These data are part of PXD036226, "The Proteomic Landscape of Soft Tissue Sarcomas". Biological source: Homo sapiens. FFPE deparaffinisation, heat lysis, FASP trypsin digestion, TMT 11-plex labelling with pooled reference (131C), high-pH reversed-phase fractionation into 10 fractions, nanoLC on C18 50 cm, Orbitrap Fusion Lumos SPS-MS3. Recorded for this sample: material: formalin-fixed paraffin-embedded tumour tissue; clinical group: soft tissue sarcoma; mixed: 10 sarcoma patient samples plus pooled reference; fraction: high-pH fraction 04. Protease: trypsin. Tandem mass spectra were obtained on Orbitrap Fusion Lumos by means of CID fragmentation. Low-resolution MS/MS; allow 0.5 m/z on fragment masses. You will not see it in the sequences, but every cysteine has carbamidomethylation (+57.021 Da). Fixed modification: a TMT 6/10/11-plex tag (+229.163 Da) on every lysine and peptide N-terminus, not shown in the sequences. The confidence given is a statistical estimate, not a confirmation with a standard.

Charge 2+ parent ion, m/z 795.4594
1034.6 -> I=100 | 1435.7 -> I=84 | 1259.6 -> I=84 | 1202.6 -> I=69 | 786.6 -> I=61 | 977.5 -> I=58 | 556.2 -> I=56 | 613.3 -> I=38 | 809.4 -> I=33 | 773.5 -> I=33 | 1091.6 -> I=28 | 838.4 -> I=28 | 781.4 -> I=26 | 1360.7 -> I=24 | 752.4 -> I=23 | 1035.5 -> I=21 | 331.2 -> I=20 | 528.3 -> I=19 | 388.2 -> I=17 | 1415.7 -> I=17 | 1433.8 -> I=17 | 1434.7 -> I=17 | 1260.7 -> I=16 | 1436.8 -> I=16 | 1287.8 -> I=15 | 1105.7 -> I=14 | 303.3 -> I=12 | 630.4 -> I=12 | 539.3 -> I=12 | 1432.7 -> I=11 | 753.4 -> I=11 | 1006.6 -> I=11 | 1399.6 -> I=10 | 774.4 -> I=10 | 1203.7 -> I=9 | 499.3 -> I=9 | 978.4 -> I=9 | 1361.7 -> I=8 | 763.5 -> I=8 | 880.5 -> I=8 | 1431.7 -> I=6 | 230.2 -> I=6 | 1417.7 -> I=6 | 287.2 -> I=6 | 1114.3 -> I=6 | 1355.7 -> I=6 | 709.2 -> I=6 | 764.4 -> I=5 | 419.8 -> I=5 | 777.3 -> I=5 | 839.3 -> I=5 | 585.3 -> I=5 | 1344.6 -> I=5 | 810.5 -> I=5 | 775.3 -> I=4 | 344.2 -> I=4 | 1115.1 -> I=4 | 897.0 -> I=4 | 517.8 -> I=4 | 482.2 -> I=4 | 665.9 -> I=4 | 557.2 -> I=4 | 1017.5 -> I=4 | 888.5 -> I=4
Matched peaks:
y12	1034.6
y15	1259.6
y14	1202.6
precursor-18^2	786.6
y11	977.5
y6	556.2
b5	613.3
y9	809.4
b11	1091.6
b8	838.4
b7	781.4
y8	752.4
y12 M+1	1035.5
b1	331.2
a4	528.3
b2	388.2
b15	1415.7
y15 M+1	1260.7
b13	1287.8
y13	1105.7
a1 or y3	303.3
y15^2	630.4
y6-17 or b4-17	539.3
a10	1006.6
y14 M+1	1203.7
y5	499.3
y11 M+1	978.4
b7-18	763.5
y10	880.5
b8 M+1	839.3
a5	585.3
b14	1344.6
y12^2	517.8
y5-17	482.2
y6 M+1	557.2
Possible sequences: {"TGPAGPAGPVGPVGAR": 0.99}
Formula: C67[13C]4H117N20[15N]O20 | Calculated mass: 1588.8888 Da | Precursor error: +9.7 ppm | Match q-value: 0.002 | From protein: Collagen alpha-1(I) chain (COL1A1, P02452) | Order not shown by the fragments: P9-V10, P12-V13